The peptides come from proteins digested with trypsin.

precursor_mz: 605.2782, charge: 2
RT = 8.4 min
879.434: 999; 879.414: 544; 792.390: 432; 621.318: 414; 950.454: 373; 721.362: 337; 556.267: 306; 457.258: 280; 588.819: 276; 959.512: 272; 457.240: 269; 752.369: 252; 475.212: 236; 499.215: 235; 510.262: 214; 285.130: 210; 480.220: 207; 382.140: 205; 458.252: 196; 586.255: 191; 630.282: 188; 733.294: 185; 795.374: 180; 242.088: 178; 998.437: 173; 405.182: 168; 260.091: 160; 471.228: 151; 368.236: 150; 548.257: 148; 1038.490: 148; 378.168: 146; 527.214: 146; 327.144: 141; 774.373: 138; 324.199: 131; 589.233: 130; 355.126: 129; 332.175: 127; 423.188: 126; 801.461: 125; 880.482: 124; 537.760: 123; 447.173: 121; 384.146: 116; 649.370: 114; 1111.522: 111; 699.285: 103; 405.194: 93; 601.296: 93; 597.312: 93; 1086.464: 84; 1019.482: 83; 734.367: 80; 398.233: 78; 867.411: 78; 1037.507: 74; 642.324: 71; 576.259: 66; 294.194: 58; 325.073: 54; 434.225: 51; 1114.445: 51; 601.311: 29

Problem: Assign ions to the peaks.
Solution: y3+ (457.240), y5+ (721.362), y6+ (792.390), y7+ (879.434), y8+ (950.454), y9+ (1037.507), b3+ (260.091), y6-H2O+ (774.373), y9-H2O+ (1019.482)

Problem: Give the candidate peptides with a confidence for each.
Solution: DGSASATYYFK
Reliability: 0.99
Not ruled out: n/a

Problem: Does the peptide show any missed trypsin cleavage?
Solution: The peptide contains none.

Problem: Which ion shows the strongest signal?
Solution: The peak at m/z 879.434 belongs to y7+, i.e. the last 7 residues (SATYYFK), charge 1+.

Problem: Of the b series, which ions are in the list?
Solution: b3.